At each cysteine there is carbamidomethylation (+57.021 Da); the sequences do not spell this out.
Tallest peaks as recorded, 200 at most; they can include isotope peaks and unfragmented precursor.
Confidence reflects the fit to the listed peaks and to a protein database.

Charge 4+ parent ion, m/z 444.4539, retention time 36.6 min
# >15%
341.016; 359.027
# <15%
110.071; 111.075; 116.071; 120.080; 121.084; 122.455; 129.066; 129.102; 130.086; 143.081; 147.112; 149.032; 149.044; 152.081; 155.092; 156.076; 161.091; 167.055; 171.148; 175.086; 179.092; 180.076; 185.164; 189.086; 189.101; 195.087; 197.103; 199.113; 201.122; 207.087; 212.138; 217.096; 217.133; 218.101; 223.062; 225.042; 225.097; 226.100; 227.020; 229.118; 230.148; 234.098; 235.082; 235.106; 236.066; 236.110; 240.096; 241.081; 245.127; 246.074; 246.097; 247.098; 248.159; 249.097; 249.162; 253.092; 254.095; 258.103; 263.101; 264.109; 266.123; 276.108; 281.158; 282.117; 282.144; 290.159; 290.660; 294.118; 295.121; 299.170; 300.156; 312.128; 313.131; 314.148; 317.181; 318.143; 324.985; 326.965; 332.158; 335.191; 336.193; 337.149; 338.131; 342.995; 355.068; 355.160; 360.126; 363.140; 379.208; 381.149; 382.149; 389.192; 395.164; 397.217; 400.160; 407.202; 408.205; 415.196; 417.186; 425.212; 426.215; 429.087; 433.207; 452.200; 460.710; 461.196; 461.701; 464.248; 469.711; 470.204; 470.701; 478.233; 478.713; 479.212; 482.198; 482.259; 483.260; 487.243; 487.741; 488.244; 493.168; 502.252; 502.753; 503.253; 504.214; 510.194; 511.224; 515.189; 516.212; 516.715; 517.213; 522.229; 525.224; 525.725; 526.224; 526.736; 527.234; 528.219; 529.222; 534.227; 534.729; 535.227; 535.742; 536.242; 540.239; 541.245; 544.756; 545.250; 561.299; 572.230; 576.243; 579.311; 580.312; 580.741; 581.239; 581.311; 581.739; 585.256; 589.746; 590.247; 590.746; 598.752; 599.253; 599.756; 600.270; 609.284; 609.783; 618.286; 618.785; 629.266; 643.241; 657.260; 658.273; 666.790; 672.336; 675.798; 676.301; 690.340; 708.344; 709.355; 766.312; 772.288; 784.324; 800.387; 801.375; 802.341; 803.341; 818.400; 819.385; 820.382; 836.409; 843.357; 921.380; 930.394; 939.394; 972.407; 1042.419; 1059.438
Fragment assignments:
147.112	y1 +K
248.159	y2 +T
335.191	y3 +S
482.259	y4 +F
579.311	y5 +P
290.159	y5^2
836.409	y7 +QE
487.243	y8^2 +H
544.756	y9^2 +D
618.286	y10^2 +F
675.798	y11^2 +D
225.097	b2 +HS
312.128	b3 +S
425.212	b4 +L
540.239	b5 +D
802.341	b7 +FD
939.394	b8 +H
470.204	b8^2
534.227	b9^2 +Q
598.752	b10^2 +E
129.102	y1-18
130.086	y1-17
230.148	y2-18
116.071	y2-17^2
317.181	y3-18
464.248	y4-18
561.299	y5-18
690.340	y6-18
818.400	y7-18
478.233	y8-18^2
535.742	y9-18^2
536.242	y9-17^2
609.284	y10-18^2
666.790	y11-18^2
207.087	b2-18
294.118	b3-18
407.202	b4-18
522.229	b5-18
784.324	b7-18
921.380	b8-18
461.196	b8-18^2
525.224	b9-18^2
589.746	b10-18^2
197.103	a2
397.217	a4
314.148	PFS-18 internal
332.158	PFS internal
337.149	QEP-18 internal
355.160	QEP internal
381.149	DHQ internal
395.164	HQE internal
400.160	FDH internal
433.207	PFST internal
510.194	DHQE internal
515.189	DFDH internal
528.219	FDHQ internal
110.071	H immonium
120.080	F immonium
111.075	H immonium isotope
121.084	F immonium isotope
226.100	b2 isotope
249.162	y2 isotope
290.660	y5^2 isotope
295.121	b3-18 isotope
313.131	b3 isotope
336.193	y3 isotope
408.205	b4-18 isotope
426.215	b4 isotope
461.701	b8-18^2 isotope
483.260	y4 isotope
487.741	y8^2 isotope
488.244	y8^2 2nd isotope
525.725	b9-18^2 isotope
526.224	b9-18^2 2nd isotope
529.222	FDHQ internal isotope
534.729	b9^2 isotope
535.227	b9^2 2nd isotope
541.245	b5 isotope
580.312	y5 isotope
581.311	y5 2nd isotope
590.247	b10-18^2 isotope
590.746	b10-18^2 2nd isotope
599.253	b10^2 isotope
599.756	b10^2 2nd isotope
609.783	y10-18^2 isotope
618.785	y10^2 isotope
676.301	y11^2 isotope
803.341	b7 isotope
Sequences that fit:
1. HSSLDFDHQEPFSTK - 99%
Modified residues: none | Theoretical neutral mass: 1773.7958 Da | Matched intensity: 40% | Order not fixed by the main ion series: H1-S2

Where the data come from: The sample material stems from Homo sapiens. Digestion of the proteins employed trypsin. Fragmented using HCD.